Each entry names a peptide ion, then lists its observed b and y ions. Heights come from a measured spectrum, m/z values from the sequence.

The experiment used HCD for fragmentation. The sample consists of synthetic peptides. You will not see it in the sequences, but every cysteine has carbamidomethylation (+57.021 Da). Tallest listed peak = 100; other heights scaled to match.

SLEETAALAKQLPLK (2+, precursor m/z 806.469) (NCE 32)
147.113 51 y1
201.123 100 b2
260.197 14 y2
330.166 47 b3
357.250 100 y3
459.209 14 b4
470.334 21 y4
560.256 17 b5
571.806 12 b11^2
577.369 14 y11^2
598.392 13 y5
631.293 11 b6
641.890 18 y12^2
706.411 28 y13^2
726.487 29 y6
797.524 62 y7
910.608 36 y8
981.646 41 y9
1052.683 40 y10
1153.730 23 y11
1255.689 16 b12
1282.773 16 y12

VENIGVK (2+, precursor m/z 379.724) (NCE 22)
147.113 25 y1
229.118 48 b2
246.181 5 y2
303.203 11 y3
343.161 4 b3
416.287 6 y4
513.267 3 b5
530.330 97 y5
659.372 100 y6

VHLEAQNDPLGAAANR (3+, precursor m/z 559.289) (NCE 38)
175.119 15 y1
237.135 18 b2
240.134 3 b4^2
350.219 14 b3
360.199 6 y3
385.219 4 y8^2
431.236 12 y4
454.217 2 b8^2
479.261 11 b4
502.273 10 y5
550.298 13 b5
559.285 100 b10^2
559.295 100 y6
672.379 16 y7
678.357 7 b6
769.432 23 y8
792.400 3 b7
907.427 12 b8

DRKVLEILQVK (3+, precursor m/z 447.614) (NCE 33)
147.113 61 y1
200.619 1 b3^2
244.166 7 y4^2
246.181 54 y2
250.153 19 b4^2
272.135 13 b2
300.708 6 y5^2
306.695 33 b5^2
371.216 27 b6^2
374.240 35 y3
400.230 39 b3
421.771 2 y7^2
427.758 43 b7^2
471.305 31 y8^2
484.300 22 b8^2
487.324 100 y4
499.299 46 b4
548.330 11 b9^2
597.864 2 b10^2
600.408 61 y5
612.383 18 b5
729.451 41 y6
741.425 33 b6
842.535 7 y7
854.509 11 b7
967.594 6 b8
1095.652 4 b9

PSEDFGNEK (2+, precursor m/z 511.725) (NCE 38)
147.113 52 y1
185.092 48 b2
276.155 19 y2
314.135 9 b3
355.161 11 y6^2
390.198 28 y3
429.162 25 b4
447.220 54 y4
594.288 72 y5
709.315 37 y6
838.358 28 y7
925.390 100 y8

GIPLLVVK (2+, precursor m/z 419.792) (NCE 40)
147.113 67 y1
171.113 16 b2
246.181 100 y2
334.739 19 y6^2
345.250 37 y3
458.334 46 y4
571.418 35 y5
668.471 16 y6

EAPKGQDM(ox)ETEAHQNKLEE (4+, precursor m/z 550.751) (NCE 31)
148.060 32 y1
201.087 19 b2
277.103 12 y2
380.695 3 y6^2
390.187 6 y3
400.195 2 y10^3
437.192 1 b8^2
449.225 17 y7^2
484.743 59 y8^2
492.221 22 y12^3
518.282 6 y4
549.265 20 y9^2
599.789 78 y10^2
632.325 13 y5
634.955 25 y16^3
664.310 48 y11^2
667.306 100 y17^3
690.985 4 y18^3
726.342 3 b7
737.828 12 y12^2
760.384 11 y6
795.341 7 y13^2
887.881 11 y15^2
897.442 7 y7
951.929 2 y16^2
968.480 4 y8
1097.522 1 y9

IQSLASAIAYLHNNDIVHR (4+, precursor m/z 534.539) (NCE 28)
175.119 4 y1
206.127 1 y3^2
242.150 19 b2
312.178 5 y2
329.182 6 b3
411.246 14 y3
442.266 6 b4
451.234 10 y11^3
488.928 7 y12^3
502.755 14 y8^2
513.303 8 b5
524.330 4 y4
541.618 4 y14^3
559.297 18 y9^2
565.297 6 y15^3
600.335 3 b6
632.003 5 y17^3
639.357 2 y5
640.828 37 y10^2
671.372 15 b7
676.347 100 y11^2
732.889 38 y12^2
768.408 21 y13^2
811.924 20 y14^2
847.442 41 y15^2
867.443 5 y7
1004.502 4 y8

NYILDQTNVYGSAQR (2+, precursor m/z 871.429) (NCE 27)
175.119 8 y1
278.114 70 b2
303.178 5 y2
374.215 9 y3
391.198 100 b3
461.247 9 y4
504.282 19 b4
518.268 42 y5
619.309 4 b5
676.334 3 y12^2
681.331 62 y6
732.876 10 y13^2
747.367 4 b6
780.400 16 y7
848.415 6 b7
894.443 30 y8
995.490 40 y9
1061.526 8 b9
1123.549 32 y10
1224.589 4 b10
1238.576 73 y11
1351.660 83 y12
1464.744 17 y13

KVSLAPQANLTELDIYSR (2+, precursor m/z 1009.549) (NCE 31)
175.119 6 y1
228.171 4 b2
262.151 4 y2
315.203 4 b3
425.214 8 y3
428.287 5 b4
499.324 30 b5
538.298 28 y4
596.377 2 b6
653.325 6 y5
724.435 2 b7
760.391 16 y13^2
766.409 6 y6
795.472 3 b8
795.910 3 y14^2
895.452 5 y7
909.515 2 b9
996.500 12 y8
1022.599 2 b10
1109.584 7 y9
1223.627 12 y10
1294.664 12 y11
1422.722 4 y12
1480.801 3 b14
1519.775 100 y13
1590.812 17 y14
1790.928 6 y16

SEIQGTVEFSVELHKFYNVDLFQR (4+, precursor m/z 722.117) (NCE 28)
175.119 7 y1
217.082 100 b2
330.166 24 b3
450.246 8 y3
458.225 4 b4
515.246 4 b5
563.330 20 y4
570.298 3 y13^3
632.332 3 y15^3
665.351 11 y10^2
678.357 29 y5
681.355 8 y16^3
724.369 10 y17^3
733.881 21 y11^2
757.392 15 y18^3
777.425 8 y6
790.423 15 y12^2
791.074 3 y19^3
810.081 38 y20^3
852.768 11 y21^3
854.944 23 y13^2
890.462 8 y22^3
891.468 17 y7
904.478 19 y14^2
933.476 6 y23^3
947.994 42 y15^2
1021.528 48 y16^2
1054.532 13 y8
1086.050 39 y17^2
1135.584 17 y18^2
1186.108 4 y19^2
1201.600 14 y9
1214.618 26 y20^2
1278.648 4 y21^2
1329.695 6 y10
1466.754 3 y11

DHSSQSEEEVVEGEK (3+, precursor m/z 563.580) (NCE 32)
147.113 18 y1
253.093 30 b2
276.155 4 y2
278.112 3 b5^2
281.148 3 y5^2
321.628 5 b6^2
330.682 4 y6^2
333.177 53 y3
340.125 13 b3
386.149 4 b7^2
427.157 12 b4
450.670 3 b8^2
462.219 57 y4
515.191 6 b9^2
555.216 37 b5
561.288 100 y5
642.248 30 b6
660.356 60 y6
675.307 2 y12^2
789.399 50 y7
918.441 49 y8
1029.376 34 b9
1047.484 5 y9
1128.444 8 b10
1134.516 3 y10

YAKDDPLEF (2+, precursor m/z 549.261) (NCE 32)
166.086 100 y1
235.108 9 b2
295.129 7 y2
297.132 5 b5^2
345.658 35 b6^2
363.203 4 b3
402.200 5 b7^2
466.722 5 b8^2
478.230 15 b4
505.266 5 y4
593.257 62 b5
690.309 52 b6
803.393 67 b7
863.415 10 y7
932.436 27 b8
934.452 6 y8

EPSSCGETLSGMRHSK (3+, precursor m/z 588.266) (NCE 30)
147.113 8 y1
227.103 4 b2
234.145 5 y2
401.703 13 y7^2
458.245 6 y8^2
508.769 24 y9^2
573.290 6 y10^2
601.801 100 y11^2
681.816 90 y12^2
715.367 6 y6
725.332 44 y13^2
768.848 84 y14^2
802.399 24 y7
961.393 18 b9